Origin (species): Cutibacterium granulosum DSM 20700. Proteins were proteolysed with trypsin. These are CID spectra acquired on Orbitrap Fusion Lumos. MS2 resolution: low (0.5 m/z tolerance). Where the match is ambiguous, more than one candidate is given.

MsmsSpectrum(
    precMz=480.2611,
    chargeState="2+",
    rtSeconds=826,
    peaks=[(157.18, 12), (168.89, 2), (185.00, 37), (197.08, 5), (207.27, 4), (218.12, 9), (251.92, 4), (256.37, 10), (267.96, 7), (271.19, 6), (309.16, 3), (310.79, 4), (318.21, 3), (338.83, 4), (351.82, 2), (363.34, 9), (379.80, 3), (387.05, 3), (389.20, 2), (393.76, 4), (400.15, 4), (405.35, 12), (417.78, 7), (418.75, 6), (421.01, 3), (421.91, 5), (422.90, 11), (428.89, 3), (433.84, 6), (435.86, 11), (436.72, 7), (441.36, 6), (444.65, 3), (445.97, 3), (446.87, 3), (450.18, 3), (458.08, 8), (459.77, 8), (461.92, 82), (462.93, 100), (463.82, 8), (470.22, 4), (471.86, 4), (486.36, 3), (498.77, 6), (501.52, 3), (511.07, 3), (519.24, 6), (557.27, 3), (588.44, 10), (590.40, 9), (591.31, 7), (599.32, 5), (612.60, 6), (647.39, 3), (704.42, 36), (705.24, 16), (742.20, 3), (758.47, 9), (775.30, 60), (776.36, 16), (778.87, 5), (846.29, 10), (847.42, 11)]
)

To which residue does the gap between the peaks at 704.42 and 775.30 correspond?
The interval measures 70.88 and matches alanine (A), residue mass 71.04.

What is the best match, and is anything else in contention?
IAANAEATAK, almost certain, 99%

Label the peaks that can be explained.
218.12,y2 +AK
519.24,y5 +EAT
590.40,y6 +A
704.42,y7 +N
775.30,y8 +A
846.29,y9 +A
185.00,b2 +IA
256.37,b3 +A
441.36,b5 +NA
758.47,y8-NH3
157.18,a2
705.24,y7+i
776.36,y8+i

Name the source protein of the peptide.
Chitinase (H641_09748, U1G9G1), residues 206 to 215; the same sequence is also encoded elsewhere (other genes: 1).

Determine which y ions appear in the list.
y2, y5, y6, y7, y8 and y9.